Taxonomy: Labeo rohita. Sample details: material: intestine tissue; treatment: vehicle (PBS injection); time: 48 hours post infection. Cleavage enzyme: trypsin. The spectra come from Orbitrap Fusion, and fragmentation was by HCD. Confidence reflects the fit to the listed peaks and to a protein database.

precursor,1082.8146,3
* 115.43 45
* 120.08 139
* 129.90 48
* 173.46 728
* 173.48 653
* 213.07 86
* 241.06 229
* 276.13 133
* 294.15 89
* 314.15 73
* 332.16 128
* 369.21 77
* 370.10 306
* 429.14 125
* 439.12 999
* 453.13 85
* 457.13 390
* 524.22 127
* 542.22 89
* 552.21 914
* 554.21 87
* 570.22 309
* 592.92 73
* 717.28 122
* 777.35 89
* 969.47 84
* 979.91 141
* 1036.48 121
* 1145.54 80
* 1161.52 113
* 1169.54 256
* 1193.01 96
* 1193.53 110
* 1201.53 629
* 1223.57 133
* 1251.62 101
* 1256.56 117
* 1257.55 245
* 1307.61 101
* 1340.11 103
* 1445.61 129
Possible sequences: {"C(pyrocam)PESLFQPSFLGMESC(cam)GIHETTFNSIM(ox)K": 0.40, "other": 0.60}
Annotated peaks: 439.12 -> b4-H2O, 552.21 -> b5-H2O, 1201.53 -> y21(2+), 457.13 -> b4, 570.22 -> b5, 370.10 -> b3, 1169.54 -> y21-CH4SO(2+), 241.06 -> b2, 120.08 -> immonium F, 1223.57 -> y10, 276.13 -> int(FQ), 332.16 -> int(PSF), 429.14 -> a4, 717.28 -> b6, 1256.56 -> y22-H2O(2+), 1193.01 -> y21-NH3(2+), 777.35 -> y13(2+), 294.15 -> y2, 213.07 -> a2